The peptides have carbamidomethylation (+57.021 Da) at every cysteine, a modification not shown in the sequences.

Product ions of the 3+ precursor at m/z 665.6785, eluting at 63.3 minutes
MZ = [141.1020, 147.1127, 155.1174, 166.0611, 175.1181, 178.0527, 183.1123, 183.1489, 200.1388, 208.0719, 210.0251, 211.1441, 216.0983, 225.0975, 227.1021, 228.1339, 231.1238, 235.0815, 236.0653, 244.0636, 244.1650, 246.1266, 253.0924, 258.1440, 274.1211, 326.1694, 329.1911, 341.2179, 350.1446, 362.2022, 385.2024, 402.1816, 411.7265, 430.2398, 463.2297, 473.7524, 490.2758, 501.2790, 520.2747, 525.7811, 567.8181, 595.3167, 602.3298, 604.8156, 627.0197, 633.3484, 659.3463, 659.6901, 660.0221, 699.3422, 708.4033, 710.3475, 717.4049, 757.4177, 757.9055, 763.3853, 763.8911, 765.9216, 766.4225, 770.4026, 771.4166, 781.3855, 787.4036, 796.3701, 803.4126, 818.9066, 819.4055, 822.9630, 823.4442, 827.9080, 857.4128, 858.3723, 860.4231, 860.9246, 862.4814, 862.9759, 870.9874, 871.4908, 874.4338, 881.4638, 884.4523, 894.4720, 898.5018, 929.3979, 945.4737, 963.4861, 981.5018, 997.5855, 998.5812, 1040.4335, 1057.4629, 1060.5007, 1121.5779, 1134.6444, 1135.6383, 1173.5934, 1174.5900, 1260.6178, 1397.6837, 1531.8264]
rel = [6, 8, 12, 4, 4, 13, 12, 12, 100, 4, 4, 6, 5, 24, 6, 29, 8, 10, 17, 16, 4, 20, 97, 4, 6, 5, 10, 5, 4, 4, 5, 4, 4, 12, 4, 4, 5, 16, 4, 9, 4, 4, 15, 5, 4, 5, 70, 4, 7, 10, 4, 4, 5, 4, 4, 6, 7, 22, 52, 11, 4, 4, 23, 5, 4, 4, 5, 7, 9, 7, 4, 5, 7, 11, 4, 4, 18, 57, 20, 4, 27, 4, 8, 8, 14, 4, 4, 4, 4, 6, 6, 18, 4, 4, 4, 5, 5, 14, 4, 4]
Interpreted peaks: y1 (175.1181) | y3 (329.1911) | y4 (430.2398) | y5 (501.2790) | y6 (602.3298) | y7 (659.3463) | y8 (787.4036) | y9 (874.4338) | y10 (945.4737) | y11 (1060.5007) | y12 (1173.5934) | y13 (1260.6178) | y14 (1397.6837) | y14++ (699.3422) | y15++ (763.3853) | y16++ (827.9080) | y17++ (884.4523) | b2 (228.1339) | b3 (341.2179) | b7++ (411.7265) | b9++ (525.7811) | b11++ (604.8156) | y8-H2O++ (385.2024) | y9-NH3 (857.4128) | y16-H2O++ (818.9066) | b6-H2O (717.4049) | a2 (200.1388) | internal SQ (216.0983) | internal HS (225.0975) | internal EK (258.1440) | y15++ iso1 (763.8911) | y16-H2O++ iso1 (819.4055) | y12 iso1 (1174.5900)
Sequence: NILEKHSLDASQGTATGPR
Reliability: 0.99
Modifications: none; Molecular formula: C83H139N27O30; Precursor error: -2.2 ppm; Cleavages seen: 16 of 18; Precursor neutral mass: 1994.014 Da
Probable co-eluting peptide: DHPLPEVAHVKHLSASQK (3+, m/z 665.03): y1 (147.1127) | b2 (253.0924) | b3 (350.1446) | y3 (362.2022) | b4 (463.2297) | y5 (520.2747)

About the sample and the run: The study covers Homo sapiens and Mus musculus. The proteins underwent trypsin digestion. Data acquired on Q Exactive.